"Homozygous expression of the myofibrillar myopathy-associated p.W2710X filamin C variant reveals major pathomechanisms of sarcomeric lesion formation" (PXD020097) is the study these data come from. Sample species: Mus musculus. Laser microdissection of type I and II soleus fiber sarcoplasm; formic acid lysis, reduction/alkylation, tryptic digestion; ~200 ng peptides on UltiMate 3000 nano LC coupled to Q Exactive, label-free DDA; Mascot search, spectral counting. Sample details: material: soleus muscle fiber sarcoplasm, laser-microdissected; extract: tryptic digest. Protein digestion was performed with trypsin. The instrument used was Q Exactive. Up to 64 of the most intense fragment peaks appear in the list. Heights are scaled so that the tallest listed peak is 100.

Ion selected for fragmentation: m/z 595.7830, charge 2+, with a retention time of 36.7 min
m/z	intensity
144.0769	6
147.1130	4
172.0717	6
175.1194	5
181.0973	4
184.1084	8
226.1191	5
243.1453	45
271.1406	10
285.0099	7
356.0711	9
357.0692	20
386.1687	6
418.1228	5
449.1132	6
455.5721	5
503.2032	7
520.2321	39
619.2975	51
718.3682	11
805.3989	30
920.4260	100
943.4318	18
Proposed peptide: (+57.02)-NVDSVVGGAC(+57.02)R [90%]
Chemical formula: C46H79N17O18S
Matched intensity: 78%
Backbone bonds with an ion: 7 of 10
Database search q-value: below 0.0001
Residues the ladder does not order: G7-C10
Annotated peaks: 144.0769 = a1 | 172.0717 = b1 | 175.1194 = y1 | 243.1453 = a2 | 271.1406 = b2 | 386.1687 = b3 | 503.2032 = y5-NH3 | 520.2321 = y5 | 619.2975 = y6 | 718.3682 = y7 | 805.3989 = y8 | 920.4260 = y9